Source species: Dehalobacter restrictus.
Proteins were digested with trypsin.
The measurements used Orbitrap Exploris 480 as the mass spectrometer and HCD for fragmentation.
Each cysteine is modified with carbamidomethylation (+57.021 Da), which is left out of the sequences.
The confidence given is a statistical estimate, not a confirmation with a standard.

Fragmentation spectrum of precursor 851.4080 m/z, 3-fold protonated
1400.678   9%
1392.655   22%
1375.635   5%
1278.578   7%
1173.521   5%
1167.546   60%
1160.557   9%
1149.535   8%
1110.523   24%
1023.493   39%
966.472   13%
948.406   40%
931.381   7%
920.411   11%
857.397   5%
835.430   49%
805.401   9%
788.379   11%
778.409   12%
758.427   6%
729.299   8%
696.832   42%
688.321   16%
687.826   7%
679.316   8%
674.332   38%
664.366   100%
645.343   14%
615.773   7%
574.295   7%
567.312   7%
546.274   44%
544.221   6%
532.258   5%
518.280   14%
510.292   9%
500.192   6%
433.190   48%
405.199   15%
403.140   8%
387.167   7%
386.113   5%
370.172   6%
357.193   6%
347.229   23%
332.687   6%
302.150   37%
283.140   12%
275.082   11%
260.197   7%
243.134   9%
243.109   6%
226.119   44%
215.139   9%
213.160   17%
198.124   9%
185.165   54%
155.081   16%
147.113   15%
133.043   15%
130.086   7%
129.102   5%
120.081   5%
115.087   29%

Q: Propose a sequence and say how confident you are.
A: VIPGFMIQGGCPQGSGMGNPGYSIK
Conf.: confident, 99%
Alternative assignments: nothing close

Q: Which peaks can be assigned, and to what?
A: immonium F (120.081); y1-H2O+ (129.102); y1-NH3+ (130.086); immonium C(cam) (133.043); y1+ (147.113); internal PG (155.081); a2+ (185.165); internal PQ-CO (198.124); b2+ (213.160); internal PQ (226.119); internal QGG (243.109); y2+ (260.197); internal GGC (275.082); internal PQG (283.140); internal PGF (302.150); y6++ (332.687); y3+ (347.229); internal PQGS (370.172); internal QGGC (403.140); internal PGFM (433.190); y4+ (510.292); internal PGFMI (546.274); y5+ (567.312); b6+ (645.343); y6+ (664.366); internal PGFMIQ (674.332); y14-H2O++ (687.826); y14-NH3++ (688.321); y14++ (696.832); b7+ (758.427); y7+ (778.409); y8+ (835.430); y9+ (966.472); y10+ (1023.493); y11+ (1110.523); y12-H2O+ (1149.535); b11+ (1160.557); y12+ (1167.546); y13-NH3+ (1278.578); y14-NH3+ (1375.635); y14+ (1392.655)

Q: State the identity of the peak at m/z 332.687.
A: m/z 332.687 corresponds to y6++, i.e. the last 6 residues (PGYSIK), charge 2+.

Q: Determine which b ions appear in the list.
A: b2, b6, b7 and b11.